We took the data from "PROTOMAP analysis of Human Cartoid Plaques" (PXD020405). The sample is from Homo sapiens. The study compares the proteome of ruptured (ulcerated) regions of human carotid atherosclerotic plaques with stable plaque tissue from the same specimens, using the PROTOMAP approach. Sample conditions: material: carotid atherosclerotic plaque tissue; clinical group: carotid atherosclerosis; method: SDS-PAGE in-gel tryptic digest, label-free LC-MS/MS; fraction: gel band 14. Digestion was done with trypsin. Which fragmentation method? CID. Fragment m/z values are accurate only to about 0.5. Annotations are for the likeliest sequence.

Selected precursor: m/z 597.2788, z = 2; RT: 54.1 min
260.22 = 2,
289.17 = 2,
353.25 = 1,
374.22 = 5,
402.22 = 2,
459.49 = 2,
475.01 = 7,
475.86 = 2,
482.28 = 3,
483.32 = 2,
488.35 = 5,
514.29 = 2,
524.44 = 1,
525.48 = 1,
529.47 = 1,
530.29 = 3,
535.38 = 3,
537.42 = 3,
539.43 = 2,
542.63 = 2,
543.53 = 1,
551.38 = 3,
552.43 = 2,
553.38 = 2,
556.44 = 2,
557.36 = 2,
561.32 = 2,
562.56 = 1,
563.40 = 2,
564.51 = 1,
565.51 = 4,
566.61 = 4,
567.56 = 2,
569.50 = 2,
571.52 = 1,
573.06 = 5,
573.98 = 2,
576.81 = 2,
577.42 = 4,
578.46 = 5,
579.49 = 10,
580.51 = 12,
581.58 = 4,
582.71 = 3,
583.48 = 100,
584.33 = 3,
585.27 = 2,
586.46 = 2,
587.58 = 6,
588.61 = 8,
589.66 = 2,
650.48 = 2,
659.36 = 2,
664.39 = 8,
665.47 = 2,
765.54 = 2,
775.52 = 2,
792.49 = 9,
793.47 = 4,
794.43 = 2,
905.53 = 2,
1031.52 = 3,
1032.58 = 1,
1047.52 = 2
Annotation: 792.49 (y6); 664.39 (y5); 374.22 (a3); 793.47 (y6 isotope); 535.38 (y4); 530.29 (b4); 1047.52 (b8); 665.47 (y5 isotope); 402.22 (b3)
Best hit: (fo)-MELQEM(ox)QLK
Match confidence: 0.20
Other candidates: (fo)-MEIQEM(ox)QLK, 0.20
Measured neutral mass: 1192.543 Da